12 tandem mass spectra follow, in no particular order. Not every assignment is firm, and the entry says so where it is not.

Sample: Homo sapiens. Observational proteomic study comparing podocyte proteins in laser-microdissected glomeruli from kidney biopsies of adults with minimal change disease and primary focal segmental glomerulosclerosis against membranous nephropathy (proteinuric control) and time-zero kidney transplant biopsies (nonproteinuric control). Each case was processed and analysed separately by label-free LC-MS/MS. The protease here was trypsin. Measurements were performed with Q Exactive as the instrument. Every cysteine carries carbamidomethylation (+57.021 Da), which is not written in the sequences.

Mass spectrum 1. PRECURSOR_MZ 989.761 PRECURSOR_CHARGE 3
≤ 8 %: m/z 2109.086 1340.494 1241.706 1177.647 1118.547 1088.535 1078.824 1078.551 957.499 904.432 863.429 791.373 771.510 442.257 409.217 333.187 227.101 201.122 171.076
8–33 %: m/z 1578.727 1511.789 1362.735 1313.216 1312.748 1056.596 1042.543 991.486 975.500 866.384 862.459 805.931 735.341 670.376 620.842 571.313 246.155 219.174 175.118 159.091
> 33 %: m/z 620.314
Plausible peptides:
1. GLLDYATGAIGSVYDMDDDEMDPNYAR - strong, 90%
Formula: C126H187N31O48S2
Intensity explained: 40%
Bond coverage: 8 of 26
Protein's organism: Homo sapiens
Order taken from the database: G1-I10, G11-M16, D17-E20, P23-N24
Ion assignments: 620.314 is y5; 735.341 is y6; 866.384 is y7; 175.118 is y1; 975.500 is b10; 246.155 is y2; 409.217 is y3; 1340.494 is y11; 957.499 is b10-H2O

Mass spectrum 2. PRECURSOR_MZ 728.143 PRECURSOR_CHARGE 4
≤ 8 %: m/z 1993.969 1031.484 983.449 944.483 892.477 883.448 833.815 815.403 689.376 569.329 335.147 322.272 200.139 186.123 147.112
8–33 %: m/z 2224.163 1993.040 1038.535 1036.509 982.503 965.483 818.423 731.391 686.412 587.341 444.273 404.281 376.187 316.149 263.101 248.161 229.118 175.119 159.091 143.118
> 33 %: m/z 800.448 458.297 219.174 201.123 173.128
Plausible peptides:
1. SLDFLIELLHKDQLDETVNVEPLTK - strong, 90%
Formula: C131H213N31O43
Intensity explained: 58%
Bond coverage: 10 of 24
Protein's organism: Homo sapiens
Order taken from the database: S1-L2, F4-I6, L8-V18, P22-L23
Ion assignments: 800.448 is y7; 173.128 is a2; 458.297 is y4; 201.123 is b2; 818.423 is b7; 587.341 is y5; 1993.040 is b17-H2O; 376.187 is LDF internal; 686.412 is y6; 263.101 is DF internal; 229.118 is LD internal; 316.149 is b3; 248.161 is y2; 2224.163 is b19; 569.329 is y5-H2O; 689.376 is b6; 147.112 is y1

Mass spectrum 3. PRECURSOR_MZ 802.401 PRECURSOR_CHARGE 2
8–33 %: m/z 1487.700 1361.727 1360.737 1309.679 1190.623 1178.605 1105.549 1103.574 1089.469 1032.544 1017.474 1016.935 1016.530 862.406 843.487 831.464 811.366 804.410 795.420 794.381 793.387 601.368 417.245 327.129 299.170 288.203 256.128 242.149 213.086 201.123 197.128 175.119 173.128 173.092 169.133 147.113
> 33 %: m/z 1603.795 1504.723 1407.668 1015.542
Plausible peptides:
1. VPDNYGDEIAIELR - very strong, 99%
Formula: C70H110N18O25
Intensity explained: 49%
Bond coverage: 9 of 13
Protein's organism: Homo sapiens
Order taken from the database: D3-N4, G6-D7, E8-I9, A10-I11
Ion assignments: 1603.795 is parent; 1504.723 is y13; 1015.542 is y9; 1407.668 is y12; 1178.605 is y10; 175.119 is y1; 601.368 is y5; 1487.700 is y13-NH3; 288.203 is y2; 327.129 is PDN internal; 417.245 is y3; 843.487 is y7; 169.133 is a2; 197.128 is b2

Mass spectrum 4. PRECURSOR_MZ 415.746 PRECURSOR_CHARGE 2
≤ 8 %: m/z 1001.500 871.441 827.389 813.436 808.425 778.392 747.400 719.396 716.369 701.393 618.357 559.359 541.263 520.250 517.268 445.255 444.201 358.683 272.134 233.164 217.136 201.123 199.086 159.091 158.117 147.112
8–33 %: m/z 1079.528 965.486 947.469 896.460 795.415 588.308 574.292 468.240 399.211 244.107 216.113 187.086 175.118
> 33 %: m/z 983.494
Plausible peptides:
1. RDTLGLR - very weak, 30%
2. RDTLGIR - very weak, 30%
I/L variants: identical fragment masses.
Ion assignments, assuming the first: 175.118 is y1; 559.359 is y5; 272.134 is b2

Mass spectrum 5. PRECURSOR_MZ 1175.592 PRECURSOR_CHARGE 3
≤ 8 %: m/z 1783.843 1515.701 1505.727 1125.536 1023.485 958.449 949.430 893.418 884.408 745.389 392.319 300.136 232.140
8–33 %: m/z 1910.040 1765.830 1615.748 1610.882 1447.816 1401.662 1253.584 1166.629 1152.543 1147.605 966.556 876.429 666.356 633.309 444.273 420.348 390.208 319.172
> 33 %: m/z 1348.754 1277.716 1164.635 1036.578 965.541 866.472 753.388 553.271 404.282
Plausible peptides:
1. EKMTQIM[Oxidation]FETFNVPAMYVAIQAVLSLYASGR - weak, 60%
2. EKM[Oxidation]TQIMFETFNVPAMYVAIQAVLSLYASGR - very weak, 35%
Same sequence; the site is what is uncertain.
Ion assignments, assuming the first: 753.388 is y7; 1348.754 is y13; 1164.635 is y11; 1036.578 is y10; 866.472 is y8; 1277.716 is y12; 965.541 is y9; 553.271 is y5; 1447.816 is y14; 666.356 is y6; 1615.748 is b13; 390.208 is y4; 319.172 is y3; 1610.882 is y15; 633.309 is PAMYVA internal; 1147.605 is y11-NH3; 1765.830 is b15-H2O; 949.430 is b16-NH3++; 232.140 is y2; 300.136 is PAM internal; 1783.843 is b15

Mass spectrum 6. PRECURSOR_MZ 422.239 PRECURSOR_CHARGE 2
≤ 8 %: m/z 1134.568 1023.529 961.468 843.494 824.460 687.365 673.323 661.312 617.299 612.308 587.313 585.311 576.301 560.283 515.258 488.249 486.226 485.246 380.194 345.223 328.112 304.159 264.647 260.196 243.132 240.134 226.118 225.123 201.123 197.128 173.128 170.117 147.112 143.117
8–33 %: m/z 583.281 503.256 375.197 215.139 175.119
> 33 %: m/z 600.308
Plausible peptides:
1. RVTQDPK - weak, 40%
2. ELINQAR - very weak, 5%
More than one sequence is compatible with the scan.
Ion assignments, assuming the first: 600.308 is b5; 583.281 is b5-NH3; 147.112 is y1; 173.128 is VT-CO internal; 201.123 is VT internal; 687.365 is y6

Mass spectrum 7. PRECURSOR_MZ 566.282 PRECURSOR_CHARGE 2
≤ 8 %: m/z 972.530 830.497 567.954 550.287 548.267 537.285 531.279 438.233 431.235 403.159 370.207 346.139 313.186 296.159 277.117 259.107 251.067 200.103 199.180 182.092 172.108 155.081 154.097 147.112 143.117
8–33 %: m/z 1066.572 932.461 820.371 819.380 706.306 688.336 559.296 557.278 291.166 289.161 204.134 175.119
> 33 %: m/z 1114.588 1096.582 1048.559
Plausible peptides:
1. QALMEQQQR - very strong, 99%
Formula: C45H78N16O16S
Intensity explained: 29%
Bond coverage: 6 of 8
Protein's organism: Homo sapiens
Order taken from the database: Q1-A2
Ion assignments: 688.336 is y5; 932.461 is y7; 557.278 is parent-H2O++; 819.380 is y6; 559.296 is y4; 175.119 is y1; 182.092 is b2-H2O; 296.159 is b3-NH3; 313.186 is b3; 200.103 is b2; 172.108 is a2; 431.235 is y3

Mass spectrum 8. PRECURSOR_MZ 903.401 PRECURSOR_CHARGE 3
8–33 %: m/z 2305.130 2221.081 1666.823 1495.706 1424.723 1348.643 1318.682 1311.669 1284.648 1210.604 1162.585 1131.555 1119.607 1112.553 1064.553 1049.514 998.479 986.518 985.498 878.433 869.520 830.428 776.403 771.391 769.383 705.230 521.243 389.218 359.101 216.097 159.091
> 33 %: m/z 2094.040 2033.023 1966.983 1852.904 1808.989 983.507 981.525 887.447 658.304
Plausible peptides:
1. QSCMNTFASWFGYM[Oxidation]PLIHSQMR - strong, 90%
Formula: C119H174N32O33S4
Intensity explained: 29%
Bond coverage: 7 of 21
Protein's organism: Homo sapiens
Order taken from the database: Q1-S2, C3-W10, G12-M14, P15-L16, S19-R22
Ion assignments: 981.525 is y8; 658.304 is y5; 159.091 is Imm-W; 521.243 is y4; 1348.643 is y11; 771.391 is y6; 359.101 is b3-NH3; 1495.706 is y12; 1284.648 is y11-CH4SO; 705.230 is b6-NH3; 216.097 is b2

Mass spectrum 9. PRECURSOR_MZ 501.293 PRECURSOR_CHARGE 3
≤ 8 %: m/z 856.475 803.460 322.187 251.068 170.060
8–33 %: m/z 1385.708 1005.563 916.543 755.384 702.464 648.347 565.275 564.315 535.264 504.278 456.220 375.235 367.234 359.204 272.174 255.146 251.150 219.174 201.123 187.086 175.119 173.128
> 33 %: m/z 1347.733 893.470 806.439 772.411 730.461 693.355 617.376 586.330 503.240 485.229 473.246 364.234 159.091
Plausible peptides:
1. LHLPVGLWINSPR - very strong, 99%
Formula: C71H112N20O16
Intensity explained: 53%
Bond coverage: 9 of 12
Protein's organism: Homo sapiens
Order taken from the database: L1-H2, P4-G6
Ion assignments: 473.246 is y4; 586.330 is y5; 730.461 is b7; 159.091 is Imm-W; 617.376 is b6; 772.411 is y6; 364.234 is b3; 251.150 is b2; 175.119 is y1; 916.543 is b8; 359.204 is y3; 255.146 is y2-NH3; 456.220 is y4-NH3; 272.174 is y2; 702.464 is a7; 367.234 is LPVG internal; 755.384 is y6-NH3

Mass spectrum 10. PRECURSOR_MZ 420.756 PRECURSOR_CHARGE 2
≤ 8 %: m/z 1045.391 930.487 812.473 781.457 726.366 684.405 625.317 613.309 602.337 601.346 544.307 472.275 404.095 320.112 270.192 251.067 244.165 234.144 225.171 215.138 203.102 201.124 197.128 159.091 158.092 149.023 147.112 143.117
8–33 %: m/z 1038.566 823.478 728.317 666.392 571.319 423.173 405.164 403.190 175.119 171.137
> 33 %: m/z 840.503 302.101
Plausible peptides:
1. RLPLADR - strong, 90%
Formula: C36H65N13O10
Intensity explained: 39%
Bond coverage: 3 of 6
Protein's organism: Homo sapiens
Order taken from the database: P3-D6
Ion assignments: 840.503 is parent; 175.119 is y1; 666.392 is b6; 571.319 is y5; 684.405 is y6; 158.092 is y1-NH3; 270.192 is b2

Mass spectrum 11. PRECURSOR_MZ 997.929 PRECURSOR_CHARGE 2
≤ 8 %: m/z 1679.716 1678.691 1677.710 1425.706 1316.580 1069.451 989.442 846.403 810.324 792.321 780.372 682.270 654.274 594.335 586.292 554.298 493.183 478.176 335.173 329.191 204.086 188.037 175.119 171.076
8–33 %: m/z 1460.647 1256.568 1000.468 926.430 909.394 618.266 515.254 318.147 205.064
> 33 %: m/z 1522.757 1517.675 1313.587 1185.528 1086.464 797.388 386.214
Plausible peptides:
1. GM[Oxidation]LCGFGAVCEPNAEGPGR - very strong, 99%
Formula: C81H127N25O28S3
Intensity explained: 85%
Bond coverage: 15 of 18
Protein's organism: Homo sapiens
Order taken from the database: G1-M2, P12-N13, P17-G18
Ion assignments: 1313.587 is y13; 1086.464 is y10; 797.388 is y8; 1185.528 is y11; 1517.675 is y15; 386.214 is y4; 1256.568 is y12; 926.430 is y9; 205.064 is b2; 1460.647 is y14; 618.266 is b6-CH4SO; 909.394 is b9; 318.147 is b3; 515.254 is y5; 175.119 is y1; 329.191 is y3; 586.292 is y6; 810.324 is b8; 1677.710 is y16; 654.274 is a6; 478.176 is b4; 682.270 is b6; 792.321 is b8-H2O

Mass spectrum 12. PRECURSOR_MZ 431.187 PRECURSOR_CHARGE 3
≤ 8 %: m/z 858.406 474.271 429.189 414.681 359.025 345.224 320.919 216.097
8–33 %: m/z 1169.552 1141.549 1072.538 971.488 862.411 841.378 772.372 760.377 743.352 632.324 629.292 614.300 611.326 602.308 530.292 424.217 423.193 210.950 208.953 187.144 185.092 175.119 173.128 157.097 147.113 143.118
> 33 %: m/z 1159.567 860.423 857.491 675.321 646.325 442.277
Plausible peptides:
1. SSEMEVHEESK - weak, 60%
Ion assignments: 147.113 is y1; 629.292 is y5